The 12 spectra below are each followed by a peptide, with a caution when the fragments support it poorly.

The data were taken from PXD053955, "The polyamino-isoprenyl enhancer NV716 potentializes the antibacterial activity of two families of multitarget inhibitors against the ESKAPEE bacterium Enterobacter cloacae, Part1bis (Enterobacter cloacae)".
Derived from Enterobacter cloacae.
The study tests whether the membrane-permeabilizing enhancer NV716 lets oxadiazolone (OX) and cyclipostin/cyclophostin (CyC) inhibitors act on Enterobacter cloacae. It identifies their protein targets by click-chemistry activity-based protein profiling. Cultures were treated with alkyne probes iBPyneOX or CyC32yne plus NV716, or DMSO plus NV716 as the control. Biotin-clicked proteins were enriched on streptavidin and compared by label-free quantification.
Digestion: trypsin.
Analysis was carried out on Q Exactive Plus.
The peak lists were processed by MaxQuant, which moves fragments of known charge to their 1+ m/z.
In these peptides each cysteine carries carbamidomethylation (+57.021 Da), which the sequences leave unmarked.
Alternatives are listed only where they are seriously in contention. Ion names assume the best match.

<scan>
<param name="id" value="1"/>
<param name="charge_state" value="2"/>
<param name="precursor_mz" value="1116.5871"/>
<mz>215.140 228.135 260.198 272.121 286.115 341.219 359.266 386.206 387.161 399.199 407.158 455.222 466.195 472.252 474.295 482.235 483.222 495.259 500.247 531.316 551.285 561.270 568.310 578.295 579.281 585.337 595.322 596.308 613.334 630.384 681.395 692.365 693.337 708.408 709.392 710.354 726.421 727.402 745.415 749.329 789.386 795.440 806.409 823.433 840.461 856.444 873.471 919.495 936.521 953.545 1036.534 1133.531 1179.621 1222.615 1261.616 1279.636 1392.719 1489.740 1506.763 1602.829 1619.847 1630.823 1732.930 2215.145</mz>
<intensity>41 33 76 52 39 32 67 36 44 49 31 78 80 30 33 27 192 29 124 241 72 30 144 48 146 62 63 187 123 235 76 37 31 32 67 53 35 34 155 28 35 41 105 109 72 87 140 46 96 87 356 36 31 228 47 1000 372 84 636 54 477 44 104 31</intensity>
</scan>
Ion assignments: y2+ (260.198); y3+ (359.266); y4+ (474.295); y5+ (531.316); y6+ (630.384); y7+ (745.415); y8+ (873.471); y9+ (1036.534); y10+ (1222.615); y11+ (1279.636); y12+ (1392.719); y13+ (1506.763); y14+ (1619.847); y15+ (1732.930); b2+ (215.140); b4+ (386.206); b5+ (500.247); b6+ (613.334); b7+ (726.421); b8+ (840.461); b9+ (953.545); y7-H2O+ (727.402); y8-NH3+ (856.444); y11-H2O+ (1261.616); y13-NH3+ (1489.740); y14-NH3+ (1602.829); b5-H2O+ (482.235); b5-NH3+ (483.222); b6-H2O+ (595.322); b6-NH3+ (596.308); b7-H2O+ (708.408); b7-NH3+ (709.392); b8-NH3+ (823.433); b9-NH3+ (936.521); b11-NH3+ (1179.621); a5+ (472.252); a6+ (585.337); internal NL (228.135); internal GNN (286.115); internal NLL (341.219); internal TGNN (387.161); internal GNNL (399.199); internal YQD (407.158)
Best hit: LTGNNLLNLGWYQDVGDVLK (99%)
Precursor error: +0.5 ppm; Bonds covered: 16 of 19; Observed mass: 2231.160 Da

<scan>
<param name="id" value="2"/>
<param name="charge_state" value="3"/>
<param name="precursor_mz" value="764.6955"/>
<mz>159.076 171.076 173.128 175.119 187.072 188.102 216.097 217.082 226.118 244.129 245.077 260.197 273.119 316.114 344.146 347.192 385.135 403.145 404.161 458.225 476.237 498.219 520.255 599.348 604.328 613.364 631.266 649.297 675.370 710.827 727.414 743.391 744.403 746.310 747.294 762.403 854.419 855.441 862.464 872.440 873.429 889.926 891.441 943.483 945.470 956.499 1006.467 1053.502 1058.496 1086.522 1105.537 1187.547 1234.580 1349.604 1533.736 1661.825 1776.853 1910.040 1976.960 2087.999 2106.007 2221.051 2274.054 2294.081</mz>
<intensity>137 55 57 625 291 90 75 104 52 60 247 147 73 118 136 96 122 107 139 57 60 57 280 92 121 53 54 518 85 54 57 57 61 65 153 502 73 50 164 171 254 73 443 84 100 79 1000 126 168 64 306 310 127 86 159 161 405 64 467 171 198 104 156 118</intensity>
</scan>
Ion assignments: y3+ (347.192); y4+ (476.237); y5+ (604.328); y6+ (675.370); y7+ (762.403); y8+ (891.441); y9+ (1006.467); y10+ (1105.537); y11+ (1234.580); y12+ (1349.604); y13++ (710.827); y14+ (1533.736); y15+ (1661.825); y16+ (1776.853); y17++ (945.470); y18+ (1976.960); y19+ (2106.007); y19++ (1053.502); y20+ (2221.051); b2+ (187.072); b3+ (316.114); b4+ (403.145); b6+ (631.266); b8+ (872.440); b9+ (943.483); b10+ (1058.496); b11+ (1187.547); y4-H2O+ (458.225); y7-H2O+ (744.403); y8-H2O+ (873.429); y19-H2O+ (2087.999); b4-H2O+ (385.135); b5-H2O+ (498.219); b8-H2O+ (854.419); a2+ (159.076); internal ES (217.082); internal DK (244.129); internal DE (245.077); internal DEV (344.146)
Best hit: ADESIDKLADEVDESAKEAEK (99%)
Precursor error: -0.3 ppm; Bonds covered: 18 of 20; Observed mass: 2291.065 Da

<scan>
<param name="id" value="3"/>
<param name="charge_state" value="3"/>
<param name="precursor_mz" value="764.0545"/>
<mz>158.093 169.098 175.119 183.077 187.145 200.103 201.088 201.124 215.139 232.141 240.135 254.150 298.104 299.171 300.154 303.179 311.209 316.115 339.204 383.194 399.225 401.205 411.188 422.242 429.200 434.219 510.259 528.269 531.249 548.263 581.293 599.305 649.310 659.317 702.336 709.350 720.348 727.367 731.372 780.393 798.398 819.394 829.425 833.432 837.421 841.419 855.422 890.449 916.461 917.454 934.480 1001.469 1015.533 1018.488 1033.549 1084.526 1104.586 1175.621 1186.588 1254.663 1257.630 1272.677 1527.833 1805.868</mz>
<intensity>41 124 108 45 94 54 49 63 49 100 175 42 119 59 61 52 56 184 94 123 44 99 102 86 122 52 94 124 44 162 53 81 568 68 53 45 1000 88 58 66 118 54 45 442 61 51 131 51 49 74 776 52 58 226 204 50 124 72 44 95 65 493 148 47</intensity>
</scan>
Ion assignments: y1+ (175.119); y2+ (232.141); y3+ (303.179); y4+ (434.219); y5+ (548.263); y6+ (649.310); y7+ (720.348); y8+ (833.432); y9+ (934.480); y10+ (1033.549); y11+ (1104.586); y12+ (1175.621); y13+ (1272.677); b2+ (201.088); b3+ (316.115); b4+ (429.200); b5+ (528.269); b6+ (599.305); b7+ (727.367); b8+ (798.398); b9+ (855.422); b10+ (1018.488); b12+ (1186.588); y1-NH3+ (158.093); y7-H2O+ (702.336); y9-H2O+ (916.461); y9-NH3+ (917.454); y10-H2O+ (1015.533); y13-H2O+ (1254.663); b2-H2O+ (183.077); b3-H2O+ (298.104); b4-H2O+ (411.188); b5-H2O+ (510.259); b6-H2O+ (581.293); b7-H2O+ (709.350); b8-H2O+ (780.393); b9-H2O+ (837.421); b10-NH3+ (1001.469); a4+ (401.205); internal PA (169.098); internal TI-CO (187.145); internal AQ (200.103); internal VT (201.124); internal TI (215.139); internal PAA (240.135); internal VAQ (299.171); internal ADI (300.154); internal PAAV (339.204); internal ADIV (399.225)
Best hit: EADIVAQAGYPAAVTIATNMAGR (99%)
Precursor error: -0.3 ppm; Bonds covered: 21 of 22; Organism: Enterobacter cloacae; Observed mass: 2289.142 Da

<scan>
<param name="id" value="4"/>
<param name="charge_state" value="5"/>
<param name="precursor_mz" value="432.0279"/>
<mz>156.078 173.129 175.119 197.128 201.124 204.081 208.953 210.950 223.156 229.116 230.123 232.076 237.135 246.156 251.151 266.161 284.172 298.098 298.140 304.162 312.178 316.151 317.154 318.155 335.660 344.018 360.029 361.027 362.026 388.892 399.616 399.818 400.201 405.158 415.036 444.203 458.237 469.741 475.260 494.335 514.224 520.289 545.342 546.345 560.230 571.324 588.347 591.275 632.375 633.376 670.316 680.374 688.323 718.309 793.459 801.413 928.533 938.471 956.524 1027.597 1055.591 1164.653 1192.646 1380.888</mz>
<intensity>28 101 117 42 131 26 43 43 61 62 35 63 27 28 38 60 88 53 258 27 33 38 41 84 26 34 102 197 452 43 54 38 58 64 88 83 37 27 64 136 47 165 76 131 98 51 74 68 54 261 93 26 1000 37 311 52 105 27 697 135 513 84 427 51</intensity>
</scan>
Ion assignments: y2+ (284.172); y3+ (444.203); y4+ (591.275); y5+ (688.323); y6+ (801.413); y7+ (938.471); y7++ (469.741); b8+ (956.524); y2-H2O+ (266.161); a8+ (928.533); internal YVH (400.201); internal PFC (405.158); internal PERPLS (680.374)
Best hit: YPERPLSLYVHIPFCHK (90%)
Precursor error: -0.3 ppm; Bonds covered: 7 of 16; Observed mass: 2155.103 Da

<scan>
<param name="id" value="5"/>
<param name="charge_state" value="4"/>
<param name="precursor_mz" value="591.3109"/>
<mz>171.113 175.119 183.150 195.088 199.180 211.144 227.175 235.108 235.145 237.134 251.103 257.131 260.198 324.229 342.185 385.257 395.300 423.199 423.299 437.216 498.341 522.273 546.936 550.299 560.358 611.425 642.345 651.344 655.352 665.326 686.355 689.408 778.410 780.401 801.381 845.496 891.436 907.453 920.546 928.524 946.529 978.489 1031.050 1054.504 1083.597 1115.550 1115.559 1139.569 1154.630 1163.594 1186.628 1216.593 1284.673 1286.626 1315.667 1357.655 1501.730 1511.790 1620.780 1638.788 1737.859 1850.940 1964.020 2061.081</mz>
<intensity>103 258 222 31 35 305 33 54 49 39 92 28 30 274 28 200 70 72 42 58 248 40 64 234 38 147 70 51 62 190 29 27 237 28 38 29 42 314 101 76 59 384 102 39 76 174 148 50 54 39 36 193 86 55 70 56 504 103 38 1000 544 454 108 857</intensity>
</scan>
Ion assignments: y1+ (175.119); y3+ (437.216); y4+ (550.299); y5+ (665.326); y6+ (778.410); y7+ (907.453); y8+ (978.489); y9+ (1115.550); y10+ (1216.593); y11+ (1315.667); y13+ (1501.730); y14+ (1638.788); y14+++ (546.936); y15+ (1737.859); y16+ (1850.940); y17+ (1964.020); y17+++ (655.352); y18+ (2061.081); y18++ (1031.050); b2+ (171.113); y14-H2O+ (1620.780); internal PL-CO (183.150); internal HG (195.088); internal LL-CO (199.180); internal PL (211.144); internal LL (227.175); internal VH (237.134); internal PLL (324.229); internal MPL (342.185); internal VHGE (423.199); internal PLLV (423.299); internal PLLVH (560.358)
Best hit: LGMPLLVHGEVTHAEIDIFDR (99%)
Precursor error: -0.3 ppm; Bonds covered: 17 of 20; Organism: Enterobacter cloacae; Observed mass: 2361.214 Da

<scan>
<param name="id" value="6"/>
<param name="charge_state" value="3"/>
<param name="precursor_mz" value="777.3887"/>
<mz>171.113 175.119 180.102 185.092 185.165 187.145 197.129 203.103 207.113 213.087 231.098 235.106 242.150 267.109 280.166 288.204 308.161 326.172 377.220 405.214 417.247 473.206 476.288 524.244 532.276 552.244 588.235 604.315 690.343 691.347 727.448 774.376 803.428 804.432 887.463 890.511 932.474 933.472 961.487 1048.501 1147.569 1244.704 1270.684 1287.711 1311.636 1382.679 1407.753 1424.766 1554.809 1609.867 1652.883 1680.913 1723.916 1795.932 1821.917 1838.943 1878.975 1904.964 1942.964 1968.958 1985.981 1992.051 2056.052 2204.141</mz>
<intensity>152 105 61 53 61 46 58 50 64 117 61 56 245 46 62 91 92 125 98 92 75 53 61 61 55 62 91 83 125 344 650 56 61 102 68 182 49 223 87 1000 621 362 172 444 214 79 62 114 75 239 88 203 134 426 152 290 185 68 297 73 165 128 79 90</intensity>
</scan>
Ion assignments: y1+ (175.119); y2+ (288.204); y6+ (727.448); y7+ (890.511); y10+ (1244.704)
Best hit: EMLLDAM[Oxidation]EHPEKYPQLTIR (75%) or EM[Oxidation]LLDAMEHPEKYPQLTIR (15%)
Same sequence; the site is what is uncertain.
Observed mass: 2329.144 Da

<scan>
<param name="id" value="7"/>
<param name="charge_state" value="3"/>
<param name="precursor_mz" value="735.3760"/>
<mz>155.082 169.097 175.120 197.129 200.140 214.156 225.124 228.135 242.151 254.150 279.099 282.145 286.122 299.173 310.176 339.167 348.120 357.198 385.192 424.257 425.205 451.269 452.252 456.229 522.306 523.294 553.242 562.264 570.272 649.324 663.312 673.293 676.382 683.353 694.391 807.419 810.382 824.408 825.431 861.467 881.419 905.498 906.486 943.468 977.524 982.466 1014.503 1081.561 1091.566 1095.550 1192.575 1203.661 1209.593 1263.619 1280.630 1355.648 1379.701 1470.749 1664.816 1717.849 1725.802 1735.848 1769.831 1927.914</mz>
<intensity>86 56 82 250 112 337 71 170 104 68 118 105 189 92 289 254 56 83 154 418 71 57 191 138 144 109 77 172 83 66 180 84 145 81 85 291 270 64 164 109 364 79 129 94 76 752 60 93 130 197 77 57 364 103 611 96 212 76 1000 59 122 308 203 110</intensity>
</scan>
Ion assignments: y2+ (310.176); y3+ (425.205); y4+ (562.264); y5+ (663.312); y6+ (810.382); y7+ (881.419); y8+ (982.466); y9+ (1095.550); y10+ (1209.593); y11+ (1280.630); y12+ (1379.701); y15+ (1664.816); y16+ (1735.848); b2+ (242.151); b3+ (299.173); b8+ (694.391); b9+ (825.431); y10-NH3+ (1192.575); y16-H2O+ (1717.849); b2-NH3+ (225.124); b3-NH3+ (282.145); b4-NH3+ (339.167); b5-H2O+ (451.269); b5-NH3+ (452.252); b6-H2O+ (522.306); b6-NH3+ (523.294); b8-H2O+ (676.382); b9-H2O+ (807.419); b10-H2O+ (906.486); b11-H2O+ (977.524); b12-H2O+ (1091.566); a2+ (214.156); internal PG (155.082); internal AP (169.097); internal NL-CO (200.140); internal NL (228.135); internal DY (279.099); internal PGM (286.122); internal PGMV (385.192); internal PGMVA (456.229); internal PGMVAN (570.272)
Best hit: QLGGIAPGMVANLTAFTHDYK (99%)
Precursor error: -1.5 ppm; Bonds covered: 16 of 20; Observed mass: 2203.106 Da

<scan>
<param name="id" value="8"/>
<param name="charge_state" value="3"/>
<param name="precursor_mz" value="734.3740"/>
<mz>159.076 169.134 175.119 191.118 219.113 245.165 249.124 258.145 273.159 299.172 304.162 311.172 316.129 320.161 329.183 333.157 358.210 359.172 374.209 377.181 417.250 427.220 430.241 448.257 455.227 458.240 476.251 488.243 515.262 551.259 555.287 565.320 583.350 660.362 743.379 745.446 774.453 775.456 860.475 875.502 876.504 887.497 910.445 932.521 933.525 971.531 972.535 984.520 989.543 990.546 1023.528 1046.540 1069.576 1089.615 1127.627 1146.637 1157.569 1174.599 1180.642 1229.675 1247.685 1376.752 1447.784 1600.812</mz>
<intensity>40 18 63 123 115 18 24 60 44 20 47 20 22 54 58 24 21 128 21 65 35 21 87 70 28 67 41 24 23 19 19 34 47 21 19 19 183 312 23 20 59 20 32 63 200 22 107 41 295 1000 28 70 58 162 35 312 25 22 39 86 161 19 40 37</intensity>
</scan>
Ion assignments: y7+ (745.446); y8+ (860.475); y10+ (1046.540); y11+ (1174.599); y15+ (1600.812); y2-H2O+ (258.145); y10-NH3++ (515.262); y11-NH3+ (1157.569); y14-H2O++ (743.379)
Best hit: VSDSVLPSEIQGEDGSLVIEK (90%)
Precursor error: -4.9 ppm; Bonds covered: 5 of 20; Observed mass: 2200.100 Da

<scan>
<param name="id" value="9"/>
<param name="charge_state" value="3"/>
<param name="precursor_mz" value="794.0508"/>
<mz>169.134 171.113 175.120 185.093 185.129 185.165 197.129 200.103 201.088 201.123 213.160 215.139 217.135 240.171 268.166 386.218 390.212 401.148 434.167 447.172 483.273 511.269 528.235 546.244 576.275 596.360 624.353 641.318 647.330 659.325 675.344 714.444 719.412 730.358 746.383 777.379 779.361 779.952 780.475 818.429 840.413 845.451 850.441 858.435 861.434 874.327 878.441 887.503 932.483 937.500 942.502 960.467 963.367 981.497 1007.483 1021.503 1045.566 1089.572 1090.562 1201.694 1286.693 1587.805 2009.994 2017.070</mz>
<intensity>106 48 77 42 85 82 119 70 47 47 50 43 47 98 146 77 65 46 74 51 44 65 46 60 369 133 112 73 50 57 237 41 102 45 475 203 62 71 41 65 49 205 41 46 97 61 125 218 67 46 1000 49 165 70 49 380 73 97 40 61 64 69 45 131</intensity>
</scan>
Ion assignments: y1+ (175.120); y4+ (390.212); y6+ (576.275); y7+ (675.344); y8+ (746.383); y9+ (845.451); y10+ (942.502); y11+ (1089.572); b4+ (447.172); b5+ (546.244); b6+ (659.325); b7+ (730.358); b8+ (858.435); b2-H2O+ (185.093); b5-H2O+ (528.235); b6-H2O+ (641.318); b8-H2O+ (840.413); internal PV-CO (169.134); internal VA (171.113); internal LA (185.129); internal VL-CO (185.165); internal PV (197.129); internal AQ (200.103); internal VL (213.160); internal PVA (268.166); internal FGND (434.167)
Best hit: TTEDVLAQFGNDFPVAVGETGGR (90%) or STEEVLAQFGNDFPVAVGETGGR (10%)
More than one peptide fits the precursor and some of the fragments.
Precursor error: -1.6 ppm; Bonds covered: 13 of 22; Organism: Enterobacter cloacae; Observed mass: 2379.131 Da

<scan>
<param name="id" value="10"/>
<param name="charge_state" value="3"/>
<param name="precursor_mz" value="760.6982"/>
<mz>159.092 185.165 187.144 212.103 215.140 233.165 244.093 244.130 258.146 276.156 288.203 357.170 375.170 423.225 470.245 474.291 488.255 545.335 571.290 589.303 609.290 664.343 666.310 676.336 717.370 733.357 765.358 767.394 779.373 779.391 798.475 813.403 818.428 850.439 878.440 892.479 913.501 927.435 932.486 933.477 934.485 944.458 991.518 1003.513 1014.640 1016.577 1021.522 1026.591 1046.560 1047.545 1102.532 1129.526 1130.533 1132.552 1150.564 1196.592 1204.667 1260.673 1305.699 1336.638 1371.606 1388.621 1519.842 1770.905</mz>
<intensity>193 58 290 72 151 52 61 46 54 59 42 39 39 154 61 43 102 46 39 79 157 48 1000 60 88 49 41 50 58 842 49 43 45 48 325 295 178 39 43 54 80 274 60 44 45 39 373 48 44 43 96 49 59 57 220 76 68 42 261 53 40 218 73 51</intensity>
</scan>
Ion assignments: y2+ (276.156); y3+ (423.225); y5+ (609.290); y6+ (666.310); y7+ (779.391); y8+ (892.479); y9+ (1021.522); y10+ (1150.564); y11+ (1336.638); b3+ (375.170); b4+ (488.255); b5+ (589.303); b6+ (676.336); b7+ (733.357); b9+ (944.458); b10+ (1130.533); b12+ (1388.621); y2-H2O+ (258.146); y9-H2O+ (1003.513); y10-H2O+ (1132.552); b4-H2O+ (470.245); b5-H2O+ (571.290); b9-NH3+ (927.435); a10+ (1102.532); internal IT-CO (187.144); internal PN (212.103); internal IT (215.140); internal GGE (244.093); internal DK (244.130); imm. W (159.092)
Best hit: MDKITSGPNWEEILGGEFEK (99%)
Precursor error: -2.3 ppm; Bonds covered: 14 of 19; Organism: Enterobacter cloacae; Observed mass: 2279.073 Da

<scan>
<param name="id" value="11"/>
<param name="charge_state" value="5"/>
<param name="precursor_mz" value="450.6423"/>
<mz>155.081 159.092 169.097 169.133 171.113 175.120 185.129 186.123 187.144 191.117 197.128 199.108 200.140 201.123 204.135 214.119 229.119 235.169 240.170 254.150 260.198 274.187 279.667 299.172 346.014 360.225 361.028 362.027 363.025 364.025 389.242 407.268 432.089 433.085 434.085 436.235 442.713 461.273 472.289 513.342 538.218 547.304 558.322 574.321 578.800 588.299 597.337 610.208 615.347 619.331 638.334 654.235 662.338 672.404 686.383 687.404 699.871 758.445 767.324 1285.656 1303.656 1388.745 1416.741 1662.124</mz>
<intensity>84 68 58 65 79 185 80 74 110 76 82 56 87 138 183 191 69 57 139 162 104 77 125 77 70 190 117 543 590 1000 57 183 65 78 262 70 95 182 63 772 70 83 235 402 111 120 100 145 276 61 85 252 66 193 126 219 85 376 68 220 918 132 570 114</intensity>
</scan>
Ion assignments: y2+ (204.135); y4+ (360.225); y5+ (461.273); y6+ (558.322); y6++ (279.667); y7+ (615.347); y8+ (686.383); y11++ (547.304); y13++ (619.331); b4+ (299.172); b5+ (436.235); b12++ (578.800); b13+ (1303.656); b14+ (1416.741); y2-H2O+ (186.123); y7-H2O+ (597.337); b13-H2O+ (1285.656); b14-H2O++ (699.871); a14+ (1388.745); internal GVG (214.119); internal PVG (254.150)
Best hit: AGLGHDHKPVGSFLFAGPTGVGK (99%)
Precursor error: -0.1 ppm; Bonds covered: 12 of 22; Observed mass: 2248.175 Da

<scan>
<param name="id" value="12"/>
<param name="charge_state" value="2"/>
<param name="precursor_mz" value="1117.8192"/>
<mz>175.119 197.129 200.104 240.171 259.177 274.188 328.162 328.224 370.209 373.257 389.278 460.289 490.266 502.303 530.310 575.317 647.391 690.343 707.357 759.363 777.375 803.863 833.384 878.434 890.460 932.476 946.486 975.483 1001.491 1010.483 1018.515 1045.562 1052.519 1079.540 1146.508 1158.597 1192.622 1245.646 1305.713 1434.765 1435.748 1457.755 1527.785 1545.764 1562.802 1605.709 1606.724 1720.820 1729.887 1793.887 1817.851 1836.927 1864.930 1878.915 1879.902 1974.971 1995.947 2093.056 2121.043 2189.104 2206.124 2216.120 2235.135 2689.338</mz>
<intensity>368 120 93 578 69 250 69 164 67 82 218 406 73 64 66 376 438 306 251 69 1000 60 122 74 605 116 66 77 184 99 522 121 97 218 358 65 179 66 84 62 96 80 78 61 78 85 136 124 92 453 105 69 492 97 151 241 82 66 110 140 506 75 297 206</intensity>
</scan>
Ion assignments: nothing assigned
Best hit: unidentified
Observed mass: 2233.624 Da